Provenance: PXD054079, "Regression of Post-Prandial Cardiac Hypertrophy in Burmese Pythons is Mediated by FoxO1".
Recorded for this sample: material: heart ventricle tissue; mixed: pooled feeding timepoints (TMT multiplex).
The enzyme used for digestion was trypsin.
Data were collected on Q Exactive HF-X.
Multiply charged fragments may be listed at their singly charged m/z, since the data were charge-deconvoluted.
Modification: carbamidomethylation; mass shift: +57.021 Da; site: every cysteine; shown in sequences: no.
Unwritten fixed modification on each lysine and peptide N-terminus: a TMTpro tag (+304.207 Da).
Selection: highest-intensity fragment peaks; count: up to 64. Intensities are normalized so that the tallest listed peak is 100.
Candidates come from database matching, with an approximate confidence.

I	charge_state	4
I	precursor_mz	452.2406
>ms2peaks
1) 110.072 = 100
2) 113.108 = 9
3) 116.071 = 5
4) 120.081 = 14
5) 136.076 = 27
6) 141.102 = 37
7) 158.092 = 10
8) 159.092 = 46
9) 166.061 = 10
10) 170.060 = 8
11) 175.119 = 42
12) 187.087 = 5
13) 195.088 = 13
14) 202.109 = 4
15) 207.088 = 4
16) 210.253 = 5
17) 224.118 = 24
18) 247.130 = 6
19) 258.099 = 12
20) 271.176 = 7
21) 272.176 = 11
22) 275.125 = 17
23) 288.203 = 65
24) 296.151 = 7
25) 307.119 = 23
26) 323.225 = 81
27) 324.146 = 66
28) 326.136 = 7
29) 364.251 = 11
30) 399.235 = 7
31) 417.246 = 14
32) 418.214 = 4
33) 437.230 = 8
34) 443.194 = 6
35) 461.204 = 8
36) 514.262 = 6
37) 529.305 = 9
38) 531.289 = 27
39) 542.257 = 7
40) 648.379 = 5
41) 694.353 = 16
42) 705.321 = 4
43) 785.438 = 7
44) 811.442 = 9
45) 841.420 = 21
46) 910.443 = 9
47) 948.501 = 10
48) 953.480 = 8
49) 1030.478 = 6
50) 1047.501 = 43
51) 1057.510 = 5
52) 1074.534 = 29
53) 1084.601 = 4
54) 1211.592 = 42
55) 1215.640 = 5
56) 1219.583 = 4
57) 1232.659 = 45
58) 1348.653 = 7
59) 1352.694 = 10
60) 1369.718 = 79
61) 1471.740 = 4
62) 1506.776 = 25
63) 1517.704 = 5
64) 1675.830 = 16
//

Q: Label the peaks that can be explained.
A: 175.119: y1 +R | 288.203: y2 +L | 417.246: y3 +E | 531.289: y4 +N | 694.353: y5 +Y | 841.420: y6 +F | 158.092: y1-NH3 | 271.176: y2-NH3 | 399.235: y3-H2O | 514.262: y4-NH3 | 910.443: y7-H2O | 1047.501: y8-H2O | 461.204: int WHH | 110.072: immonium H | 120.081: immonium F | 136.076: immonium Y | 159.092: immonium W

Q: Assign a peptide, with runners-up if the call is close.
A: {"IWHHSFYNELR": "very strong, 99%"}

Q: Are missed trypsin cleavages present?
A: There are none.